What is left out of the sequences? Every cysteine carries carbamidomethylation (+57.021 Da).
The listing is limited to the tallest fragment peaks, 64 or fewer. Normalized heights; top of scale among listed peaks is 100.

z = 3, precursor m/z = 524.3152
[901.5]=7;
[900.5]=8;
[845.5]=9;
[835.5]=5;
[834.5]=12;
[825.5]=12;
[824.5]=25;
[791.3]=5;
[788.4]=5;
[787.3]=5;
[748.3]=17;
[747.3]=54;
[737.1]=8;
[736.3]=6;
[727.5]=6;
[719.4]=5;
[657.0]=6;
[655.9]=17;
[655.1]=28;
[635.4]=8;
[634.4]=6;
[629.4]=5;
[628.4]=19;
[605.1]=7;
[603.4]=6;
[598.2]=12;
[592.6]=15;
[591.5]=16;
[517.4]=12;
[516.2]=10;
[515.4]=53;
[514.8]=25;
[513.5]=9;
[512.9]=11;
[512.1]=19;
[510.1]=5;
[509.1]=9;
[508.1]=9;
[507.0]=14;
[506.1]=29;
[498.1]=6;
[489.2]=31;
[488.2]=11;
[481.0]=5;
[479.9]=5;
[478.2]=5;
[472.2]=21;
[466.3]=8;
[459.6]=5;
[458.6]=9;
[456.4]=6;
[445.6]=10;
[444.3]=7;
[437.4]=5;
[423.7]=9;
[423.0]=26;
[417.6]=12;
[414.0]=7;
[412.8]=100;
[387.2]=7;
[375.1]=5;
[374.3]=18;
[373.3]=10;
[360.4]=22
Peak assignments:
| m/z | ion |
|---|---|
| 387.2 | y3 |
| 412.8 | y7^2 |
| 423.0 | b7^2 |
| 472.2 | b8^2 |
| 515.4 | y4 |
| 516.2 | y4 iso1 |
| 628.4 | y5 |
| 629.4 | y5 iso1 |
| 634.4 | b5 |
| 655.1 | y11^2 |
| 727.5 | y6 |
| 736.3 | y12^2 |
| 747.3 | b6 |
| 748.3 | b6 iso1 |
| 824.5 | y7 |
| 825.5 | y7 iso1 |
Leading candidate: VYKENIPVLQLVR, firm, 99%
Modified residues: none; Theoretical neutral mass: 1569.9243 Da; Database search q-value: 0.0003; Protein: Proteasome subunit alpha type (KP509_01G066300, A0A8T2VM49); Residues: 100-112; Species: Ceratopteris richardii

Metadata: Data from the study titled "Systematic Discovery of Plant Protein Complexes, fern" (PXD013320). This one is from Ceratopteris richardii. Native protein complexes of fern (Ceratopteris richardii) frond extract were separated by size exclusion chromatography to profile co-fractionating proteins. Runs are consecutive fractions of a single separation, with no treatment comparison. The sample: run type: fraction series; material: frond extract; extract: native extract, size exclusion chromatography. The protein sample was treated with trypsin for digestion. Acquisition was done on Orbitrap Fusion. The fragment scans are low resolution (about ±0.5 m/z).